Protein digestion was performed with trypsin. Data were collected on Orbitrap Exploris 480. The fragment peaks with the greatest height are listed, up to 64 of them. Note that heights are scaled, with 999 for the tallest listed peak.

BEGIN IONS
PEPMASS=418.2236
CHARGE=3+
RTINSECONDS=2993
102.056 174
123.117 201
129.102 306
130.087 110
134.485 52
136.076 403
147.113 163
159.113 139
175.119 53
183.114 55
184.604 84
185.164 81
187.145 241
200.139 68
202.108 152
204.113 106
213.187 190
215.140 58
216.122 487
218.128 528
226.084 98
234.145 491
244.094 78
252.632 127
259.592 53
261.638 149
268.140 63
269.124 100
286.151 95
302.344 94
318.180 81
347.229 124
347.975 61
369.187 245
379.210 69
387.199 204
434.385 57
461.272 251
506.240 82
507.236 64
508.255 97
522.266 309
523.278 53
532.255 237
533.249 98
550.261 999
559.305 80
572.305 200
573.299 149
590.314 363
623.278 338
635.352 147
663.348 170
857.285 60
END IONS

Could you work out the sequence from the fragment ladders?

The precursor ion at m/z 418.2236 carries charge 3+, so its neutral mass is 1251.649 Da.

For the y series, read from the C-terminus and start from water plus a proton (19.018):
y1 147.113: +128.095 = K
y2 234.145: +87.032 = S
y3 347.229: +113.084 = L/I
y4 461.272: +114.043 = N
y5 590.314: +129.042 = E
Whole peptide (MH+) minus the last y ion: 662.34 = a stretch of undetermined residues

b fragments, read from the N-terminus, starting with one proton (1.007):
b2 286.151: +285.144 = possibly E + R, or V + W
b3 387.199: +101.048 = T
b4 550.261: +163.062 = Y
b5 663.348: +113.087 = L/I

Partial sequence: <285.144>TYLENLSK. Each L may be isoleucine.

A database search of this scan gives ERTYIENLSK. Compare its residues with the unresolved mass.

ER weighs 285.144, for the gap of 285.144.
Peptide mass: 1251.646 Da (calculated).

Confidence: near certain, 99%
Annotation:
y1 +K	147.113
y2 +S	234.145
y3 +L	347.229
y4 +N	461.272
y5 +E	590.314
b2 +ER	286.151
b3 +T	387.199
b4 +Y	550.261
b5 +I	663.348
y1-18	129.102
y1-17	130.087
y5-18	572.305
b2-18	268.140
b2-17	269.124
b3-18	369.187
b4-18	532.255
a1	102.056
a4	522.266
a5	635.352
int(EN-18)	226.084
int(EN)	244.094
Imm-Y	136.076